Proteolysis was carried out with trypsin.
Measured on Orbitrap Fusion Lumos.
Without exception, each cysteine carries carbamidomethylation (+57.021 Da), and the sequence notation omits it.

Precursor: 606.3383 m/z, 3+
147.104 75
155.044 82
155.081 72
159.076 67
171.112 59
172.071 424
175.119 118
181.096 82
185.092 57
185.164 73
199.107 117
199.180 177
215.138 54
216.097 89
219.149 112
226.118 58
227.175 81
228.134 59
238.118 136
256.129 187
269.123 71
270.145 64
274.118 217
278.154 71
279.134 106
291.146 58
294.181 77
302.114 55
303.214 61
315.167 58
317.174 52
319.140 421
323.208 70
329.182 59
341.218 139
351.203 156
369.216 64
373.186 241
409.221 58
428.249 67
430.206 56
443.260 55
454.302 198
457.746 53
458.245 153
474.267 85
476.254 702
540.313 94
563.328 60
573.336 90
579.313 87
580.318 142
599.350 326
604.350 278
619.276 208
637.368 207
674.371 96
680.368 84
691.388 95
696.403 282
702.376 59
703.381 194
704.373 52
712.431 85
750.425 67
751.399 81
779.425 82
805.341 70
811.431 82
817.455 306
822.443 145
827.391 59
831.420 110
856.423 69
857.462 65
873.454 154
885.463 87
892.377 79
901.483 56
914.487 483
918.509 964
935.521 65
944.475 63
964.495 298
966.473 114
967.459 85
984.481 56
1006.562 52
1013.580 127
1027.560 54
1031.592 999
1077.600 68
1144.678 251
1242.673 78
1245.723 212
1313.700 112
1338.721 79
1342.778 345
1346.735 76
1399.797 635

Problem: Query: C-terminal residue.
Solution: Lysine [K].

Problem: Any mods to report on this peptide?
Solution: No.

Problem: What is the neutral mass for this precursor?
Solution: Evaluating 3 × (m/z − 1.00728) gives 1815.993 Da.

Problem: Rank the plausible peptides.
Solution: GNFVGPTILTNVKPTMK
Reliability: confident, 99%

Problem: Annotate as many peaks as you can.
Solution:
278.154  y2
476.254  y4
604.350  y5
817.455  y7
918.509  y8
1031.592  y9
1144.678  y10
1245.723  y11
1342.778  y12
1399.797  y13
172.071  b2
319.140  b3
181.096  y3-18^2
458.245  y4-18
901.483  y8-17
1013.580  y9-18
155.044  b2-17
302.114  b3-17
291.146  a3
155.081  internal GP
171.112  internal PT-28
199.107  internal PT
199.180  internal IL-28
215.138  internal TI
216.097  internal TN
227.175  internal IL
238.118  internal GPT-18
256.129  internal GPT
315.167  internal TNV
329.182  internal LTN
369.216  internal GPTI
428.249  internal LTNV
443.260  internal TNVK

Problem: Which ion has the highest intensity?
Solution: m/z 1031.592 is due to y9, that is, the last 9 residues (LTNVKPTMK), charge 1+.

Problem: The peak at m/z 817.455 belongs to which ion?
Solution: The annotation at m/z 817.455 is y7, which stands for the last 7 residues (NVKPTMK), charge 1+.

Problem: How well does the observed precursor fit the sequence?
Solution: Since the calculated m/z is 606.3378, the error works out to +0.8 ppm.